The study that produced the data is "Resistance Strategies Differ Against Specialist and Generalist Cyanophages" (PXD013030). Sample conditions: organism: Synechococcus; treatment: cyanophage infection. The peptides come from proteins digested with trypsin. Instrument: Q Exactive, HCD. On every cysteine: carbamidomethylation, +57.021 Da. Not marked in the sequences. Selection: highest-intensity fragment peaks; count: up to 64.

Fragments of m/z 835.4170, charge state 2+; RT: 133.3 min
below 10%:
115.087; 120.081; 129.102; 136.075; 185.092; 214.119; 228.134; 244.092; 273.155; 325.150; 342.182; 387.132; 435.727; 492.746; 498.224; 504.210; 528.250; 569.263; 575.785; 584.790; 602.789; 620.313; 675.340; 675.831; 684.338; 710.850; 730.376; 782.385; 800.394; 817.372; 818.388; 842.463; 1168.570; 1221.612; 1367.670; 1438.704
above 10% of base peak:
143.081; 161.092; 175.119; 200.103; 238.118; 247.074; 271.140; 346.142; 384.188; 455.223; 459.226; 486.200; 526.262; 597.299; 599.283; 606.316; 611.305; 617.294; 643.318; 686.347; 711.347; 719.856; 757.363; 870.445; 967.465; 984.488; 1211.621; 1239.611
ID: HGFSTLNLNPSAQAAAA
Chance of being right: 99%
Competing matches: none close
Modified residues: none
Chemical formula: C72H112N22O24
Theoretical neutral mass: 1668.8220 Da
Mass error: -1.5 ppm
Intensity explained: 63%
Bonds covered: 9 of 16
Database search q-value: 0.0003
Measured neutral mass: 1668.819 Da
Stretches of unproven order: H1-L6, P10-S11
Peak annotations: 120.081 -> imm(F), 143.081 -> y2-H2O, 161.092 -> y2, 185.092 -> PS internal, 200.103 -> AQ internal, 214.119 -> y3-H2O, 228.134 -> LN internal, 271.140 -> AQA internal, 384.188 -> PSAQ internal, 435.727 -> b8++, 455.223 -> PSAQA internal, 492.746 -> b9++, 526.262 -> PSAQAA internal, 575.785 -> b11-H2O++, 584.790 -> b11++, 611.305 -> b12-H2O++, 620.313 -> b12++, 643.318 -> b6, 675.831 -> b13-NH3++, 684.338 -> b13++, 686.347 -> y8, 710.850 -> b14-H2O++, 711.347 -> b14-NH3++, 719.856 -> b14++, 757.363 -> b7, 782.385 -> y9-H2O, 800.394 -> y9, 870.445 -> b8, 967.465 -> b9-NH3, 984.488 -> b9, 1168.570 -> b11, 1211.621 -> a12, 1239.611 -> b12, 1367.670 -> b13, 1438.704 -> b14